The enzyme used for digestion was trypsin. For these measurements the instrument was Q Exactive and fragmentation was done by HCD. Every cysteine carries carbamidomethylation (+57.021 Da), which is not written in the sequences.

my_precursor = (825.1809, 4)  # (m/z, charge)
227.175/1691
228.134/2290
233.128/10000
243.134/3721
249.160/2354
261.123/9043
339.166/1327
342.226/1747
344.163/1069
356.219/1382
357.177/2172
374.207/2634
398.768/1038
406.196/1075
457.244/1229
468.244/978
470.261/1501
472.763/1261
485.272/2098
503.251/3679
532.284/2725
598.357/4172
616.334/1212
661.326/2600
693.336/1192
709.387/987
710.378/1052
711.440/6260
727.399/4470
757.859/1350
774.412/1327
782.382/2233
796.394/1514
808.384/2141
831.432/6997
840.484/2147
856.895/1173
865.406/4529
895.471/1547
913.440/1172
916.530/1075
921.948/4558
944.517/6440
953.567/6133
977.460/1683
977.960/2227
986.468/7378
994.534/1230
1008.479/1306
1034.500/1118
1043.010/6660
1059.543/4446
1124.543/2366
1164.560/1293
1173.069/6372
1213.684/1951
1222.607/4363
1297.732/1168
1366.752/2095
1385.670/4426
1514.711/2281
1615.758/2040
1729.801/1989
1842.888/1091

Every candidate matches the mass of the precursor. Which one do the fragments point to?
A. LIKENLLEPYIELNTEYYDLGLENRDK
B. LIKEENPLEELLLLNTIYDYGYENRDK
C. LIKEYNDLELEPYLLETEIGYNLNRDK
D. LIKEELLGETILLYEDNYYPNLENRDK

Choice A, LIKENLLEPYIELNTEYYDLGLENRDK. b and y ions matched in the spectrum: 28 for A, 4 for B, 3 for C and 4 for D.

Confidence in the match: high, 99%
Explained peaks: int. PY-CO at 233.13; int. PY at 261.12; y16^2+ at 986.47; y7 at 831.43; y17^2+ at 1043.01; y8 at 944.52; y19^2+ at 1173.07; b6 at 711.44; b8 at 953.57; y15^2+ at 921.95; y14^2+ at 865.41; y9 at 1059.54; y11 at 1385.67; y10 at 1222.61; b5 at 598.36; int. LE at 243.13; int. LEPY at 503.25; y4 at 532.28; int. PYI at 374.21; y5 at 661.33; y18^2+ at 1124.54; int. NL at 228.13; y12 at 1514.71; y19^3+ at 782.38; y16-NH3^2+ at 977.96; int. ENL at 357.18; y13^2+ at 808.38; int. IKEN at 485.27; y13 at 1615.76; y14 at 1729.80; b10 at 1213.68; b2 at 227.18; y16-H2O^2+ at 977.46; int. ENLL at 470.26; int. LLE at 356.22; y12^2+ at 757.86; int. ENL-H2O at 339.17; y6 at 774.41; y19-NH3^2+ at 1164.56; y8^2+ at 472.76; int. PYIEL at 616.33; y11^2+ at 693.34; y14-NH3^2+ at 856.90; y15-NH3^2+ at 913.44; y17-NH3^2+ at 1034.50; y15 at 1842.89; int. YIE at 406.20